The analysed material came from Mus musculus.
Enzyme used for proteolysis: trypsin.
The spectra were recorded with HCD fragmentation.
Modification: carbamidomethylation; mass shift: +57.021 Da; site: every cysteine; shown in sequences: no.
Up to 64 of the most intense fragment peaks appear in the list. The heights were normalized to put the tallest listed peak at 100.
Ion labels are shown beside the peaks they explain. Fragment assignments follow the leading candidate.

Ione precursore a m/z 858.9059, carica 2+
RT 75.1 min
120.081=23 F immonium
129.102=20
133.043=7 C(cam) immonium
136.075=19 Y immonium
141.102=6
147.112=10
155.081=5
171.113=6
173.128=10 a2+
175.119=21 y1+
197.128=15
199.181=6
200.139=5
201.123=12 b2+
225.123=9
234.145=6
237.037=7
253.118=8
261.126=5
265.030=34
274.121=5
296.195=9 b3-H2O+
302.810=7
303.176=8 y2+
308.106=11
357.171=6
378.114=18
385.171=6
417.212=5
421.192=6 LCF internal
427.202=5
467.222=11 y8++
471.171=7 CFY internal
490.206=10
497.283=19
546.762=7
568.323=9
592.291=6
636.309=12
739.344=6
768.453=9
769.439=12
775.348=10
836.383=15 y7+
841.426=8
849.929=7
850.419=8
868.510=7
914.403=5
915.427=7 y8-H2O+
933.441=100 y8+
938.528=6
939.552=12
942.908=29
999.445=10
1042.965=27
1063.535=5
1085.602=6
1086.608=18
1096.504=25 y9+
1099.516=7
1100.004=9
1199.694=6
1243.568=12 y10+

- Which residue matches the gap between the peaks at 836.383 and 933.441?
  The gap comes to 97.058. The residue that fits is proline (P), residue mass 97.053.

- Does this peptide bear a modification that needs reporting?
  No modifications to list.

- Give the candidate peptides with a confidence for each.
  LSLCFYPPGYSEQR
Confidence: confident, 99%

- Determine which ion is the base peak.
  The signal at m/z 933.441 corresponds to y8+, namely the last 8 residues (PPGYSEQR), charge 1+.